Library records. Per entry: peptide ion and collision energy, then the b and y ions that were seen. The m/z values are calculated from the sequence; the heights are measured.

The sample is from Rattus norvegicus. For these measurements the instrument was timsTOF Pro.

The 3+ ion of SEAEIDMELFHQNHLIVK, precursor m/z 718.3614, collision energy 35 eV
<pre>
[217.082,49%] b(2)
[288.119,41%] b(3)
[417.162,31%] b(4)
[530.246,18%] b(5)
[609.408,28%] y(5)
[624.864,33%] y(10)^2
[645.273,44%] b(6)
[754.906,48%] y(12)^2
[812.419,58%] y(13)^2
[851.510,27%] y(7)
[868.961,48%] y(14)^2
[933.483,26%] y(15)^2
[954.451,26%] b(16)^2
[969.001,100%] y(16)^2
[988.569,10%] y(8)
[1018.440,22%] b(9)
[1033.522,31%] y(17)^2
</pre>

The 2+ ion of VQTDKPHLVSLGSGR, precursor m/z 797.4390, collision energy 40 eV
<pre>
[329.182,32%] b(3)
[376.194,33%] y(4)
[444.209,90%] b(4)
[489.278,86%] y(5)
[572.304,100%] b(5)
[576.310,52%] y(6)
[675.378,21%] y(7)
[806.416,73%] b(7)
[919.500,36%] b(8)
[925.521,36%] y(9)
[1022.574,33%] y(10)
</pre>

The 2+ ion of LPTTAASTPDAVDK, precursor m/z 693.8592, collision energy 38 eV
<pre>
[413.239,100%] b(4)
[432.245,87%] y(4)
[484.277,79%] b(5)
[547.272,55%] y(5)
[555.314,86%] b(6)
[644.325,76%] y(6)
[743.393,53%] b(8)
[832.405,70%] y(8)
[903.442,29%] y(9)
[1075.527,61%] y(11)
[1125.579,45%] b(12)
[1176.574,49%] y(12)
</pre>

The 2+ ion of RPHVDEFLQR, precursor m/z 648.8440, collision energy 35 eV
<pre>
[563.330,59%] y(4)
[692.373,30%] y(5)
[906.468,78%] y(7)
[994.510,84%] b(8)
[1043.527,100%] y(8)
[1140.580,57%] y(9)
</pre>

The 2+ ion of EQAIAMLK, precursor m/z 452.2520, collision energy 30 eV
<pre>
[260.197,28%] y(2)
[391.237,34%] y(3)
[462.274,100%] y(4)
[575.359,65%] y(5)
[646.396,55%] y(6)
[774.454,32%] y(7)
</pre>

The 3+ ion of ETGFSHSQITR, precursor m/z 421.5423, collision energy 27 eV
<pre>
[371.204,73%] y(6)^2
[389.251,26%] y(3)
[414.720,31%] y(7)^2
[437.688,57%] b(8)^2
[488.254,47%] y(8)^2
[516.765,45%] y(9)^2
[517.309,30%] y(4)
[604.341,100%] y(5)
[741.400,24%] y(6)
[828.432,47%] y(7)
[975.501,22%] y(8)
</pre>

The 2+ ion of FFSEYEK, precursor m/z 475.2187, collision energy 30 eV
<pre>
[276.155,18%] y(2)
[295.144,27%] b(2)
[439.219,27%] y(3)
[568.261,22%] y(4)
[655.293,100%] y(5)
[674.282,14%] b(5)
[802.362,34%] y(6)
</pre>

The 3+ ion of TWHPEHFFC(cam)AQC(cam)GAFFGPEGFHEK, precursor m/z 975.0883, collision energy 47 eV
<pre>
[276.155,32%] y(2)
[394.677,39%] b(6)^2
[413.214,74%] y(3)
[422.203,57%] y(7)^2
[425.193,100%] b(3)
[468.212,32%] b(7)^2
[524.248,43%] y(9)^2
[597.783,35%] y(10)^2
[617.304,75%] y(5)
[621.761,76%] b(9)^2
[633.301,36%] y(11)^2
[657.280,14%] b(10)^2
[661.812,41%] y(12)^2
[721.309,76%] b(11)^2
[741.827,49%] y(13)^2
[746.347,61%] y(6)
[788.347,24%] b(6)
[801.324,41%] b(12)^2
[805.856,22%] y(14)^2
[829.835,68%] b(13)^2
[841.375,47%] y(15)^2
[843.400,67%] y(7)
[865.354,68%] b(14)^2
[900.421,52%] y(8)
[921.390,59%] y(16)^2
[935.416,7%] b(7)
[938.888,36%] b(15)^2
[1047.489,50%] y(9)
[1082.484,31%] b(8)
[1089.459,22%] b(18)^2
[1194.558,32%] y(10)
[1250.036,47%] y(21)^2
[1256.025,24%] b(21)^2
[1265.595,13%] y(11)
[1313.552,26%] b(10)
[1322.616,12%] y(12)
[1324.555,24%] b(22)^2
[1482.647,20%] y(13)
</pre>

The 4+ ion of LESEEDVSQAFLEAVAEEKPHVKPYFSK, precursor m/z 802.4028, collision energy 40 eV
<pre>
[234.145,26%] y(2)
[243.134,47%] b(2)
[330.166,55%] b(3)
[459.209,33%] b(4)
[544.277,5%] y(4)
[551.806,37%] y(9)^2
[588.251,29%] b(5)
[615.853,28%] y(10)^2
[641.329,40%] y(5)
[680.375,17%] y(11)^2
[703.278,37%] b(6)
[744.896,38%] y(12)^2
[769.424,27%] y(6)
[780.414,44%] y(13)^2
[802.346,65%] b(7)
[829.949,100%] y(14)^2
[865.467,99%] y(15)^2
[868.493,12%] y(7)
[889.379,17%] b(8)
[929.989,77%] y(16)^2
[986.531,39%] y(17)^2
[1017.437,34%] b(9)
[1060.065,37%] y(18)^2
[1088.474,14%] b(10)
[1095.583,31%] y(19)^2
[1102.604,26%] y(9)
[1159.613,30%] y(20)^2
[1203.129,23%] y(21)^2
[1230.699,10%] y(10)
[1235.543,5%] b(11)
[1252.663,24%] y(22)^2
[1310.176,28%] y(23)^2
[1359.742,18%] y(11)
[1374.698,36%] y(24)^2
[1413.695,13%] b(25)^2
</pre>